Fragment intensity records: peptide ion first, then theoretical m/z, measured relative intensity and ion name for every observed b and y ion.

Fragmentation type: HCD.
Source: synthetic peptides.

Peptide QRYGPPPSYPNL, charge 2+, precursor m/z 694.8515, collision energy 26
132.102=2 "y1"; 246.145=6 "y2"; 285.167=3 "b2"
343.198=84 "y3"; 350.182=3 "b6(2+)"; 398.709=3 "b7(2+)"
442.225=2 "b8(2+)"; 448.230=2 "b3"; 505.252=5 "b4"
506.261=10 "y4"; 523.756=4 "b9(2+)"; 572.283=7 "b10(2+)"
602.305=5 "b5"; 629.304=5 "b11(2+)"; 690.346=3 "y6"
699.357=4 "b6"; 787.398=4 "y7"; 883.442=15 "b8"
884.451=10 "y8"; 1046.505=100 "b9"; 1104.536=2 "y10"

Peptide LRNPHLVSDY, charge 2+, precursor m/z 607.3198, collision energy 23
182.081=14 "y1"; 270.192=4 "b2"; 297.108=11 "y2"
309.677=10 "b5(2+)"; 366.219=43 "b6(2+)"; 384.140=21 "y3"
384.235=7 "b3"; 415.753=75 "b7(2+)"; 459.269=37 "b8(2+)"
481.288=2 "b4"; 483.209=15 "y4"; 516.783=100 "b9(2+)"
550.778=2 "y9(2+)"; 596.293=9 "y5"; 618.347=29 "b5"
731.431=30 "b6"; 733.352=3 "y6"; 830.500=30 "b7"
917.532=2 "b8"; 944.447=4 "y8"; 1032.558=2 "b9"

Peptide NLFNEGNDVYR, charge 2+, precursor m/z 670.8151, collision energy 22
175.119=7 "y1"; 228.134=62 "b2"; 338.182=24 "y2"
375.203=50 "b3"; 426.696=1 "y7(2+)"; 437.251=8 "y3"
483.717=1 "y8(2+)"; 489.246=11 "b4"; 552.278=8 "y4"
557.252=52 "y9(2+)"; 613.794=14 "y10(2+)"; 618.288=21 "b5"
666.321=9 "y5"; 675.310=1 "b6"; 723.342=60 "y6"
789.353=1 "b7"; 852.385=32 "y7"; 904.380=3 "b8"
966.428=92 "y8"; 1003.448=5 "b9"; 1113.496=100 "y9"
1166.511=1 "b10"

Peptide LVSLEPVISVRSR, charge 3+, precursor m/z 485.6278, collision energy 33
175.119=1 "y1"; 213.160=8 "b2"; 262.151=1 "y2"
300.192=2 "b3"; 302.680=1 "y5(2+)"; 359.222=1 "y6(2+)"
408.756=1 "y7(2+)"; 418.252=1 "y3"; 457.283=37 "y8(2+)"
517.320=1 "y4"; 521.804=11 "y9(2+)"; 542.318=1 "b5"
578.346=8 "y10(2+)"; 604.353=2 "y5"; 621.862=100 "y11(2+)"
639.371=1 "b6"; 671.396=11 "y12(2+)"; 717.437=2 "y6"
816.505=1 "y7"; 913.558=4 "y8"; 1042.600=1 "y9"

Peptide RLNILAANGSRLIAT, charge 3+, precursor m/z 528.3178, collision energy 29
120.066=46 "y1"; 191.103=27 "y2"; 249.163=2 "b4(2+)"
270.192=1 "b2"; 305.705=24 "b5(2+)"; 341.224=18 "b6(2+)"
376.742=4 "b7(2+)"; 384.235=13 "b3"; 416.238=1 "y8(2+)"
462.275=7 "b9(2+)"; 497.319=84 "b4"; 573.372=3 "y5"
583.841=21 "b11(2+)"; 610.404=40 "b5"; 640.383=48 "b12(2+)"
660.404=8 "y6"; 681.441=59 "b6"; 696.925=100 "b13(2+)"
717.425=27 "y7"; 732.444=73 "b14(2+)"; 752.478=23 "b7"
831.468=30 "y8"; 866.521=3 "b8"; 902.505=12 "y9"
973.543=14 "y10"